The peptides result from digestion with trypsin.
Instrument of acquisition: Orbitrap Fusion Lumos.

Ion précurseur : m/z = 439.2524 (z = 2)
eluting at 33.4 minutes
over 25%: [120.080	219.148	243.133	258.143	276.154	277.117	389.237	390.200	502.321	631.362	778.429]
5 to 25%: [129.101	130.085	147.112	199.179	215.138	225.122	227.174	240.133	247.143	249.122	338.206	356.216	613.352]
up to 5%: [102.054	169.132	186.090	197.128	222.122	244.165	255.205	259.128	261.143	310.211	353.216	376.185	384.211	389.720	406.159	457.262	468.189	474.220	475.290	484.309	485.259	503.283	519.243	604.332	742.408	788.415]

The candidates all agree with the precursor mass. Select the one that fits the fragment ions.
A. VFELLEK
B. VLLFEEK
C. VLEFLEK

VFELLEK, listed as A.

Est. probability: 95%
Assignments:
- 147.112: y1
- 276.154: y2
- 389.237: y3
- 502.321: y4
- 631.362: y5
- 778.429: y6
- 389.720: y6²⁺
- 247.143: b2
- 376.185: b3
- 129.101: y1-H2O
- 130.085: y1-NH3
- 258.143: y2-H2O
- 259.128: y2-NH3
- 484.309: y4-H2O
- 613.352: y5-H2O
- 219.148: a2
- 199.179: internal-LL-CO
- 215.138: internal-EL-CO
- 225.122: internal-EL-H2O
- 227.174: internal-LL
- 243.133: internal-EL
- 249.122: internal-FE-CO
- 277.117: internal-FE
- 338.206: internal-ELL-H2O
- 356.216: internal-ELL
- 390.200: internal-FEL
- 485.259: internal-ELLE
- 503.283: internal-FELL
- 102.054: E immonium
- 120.080: F immonium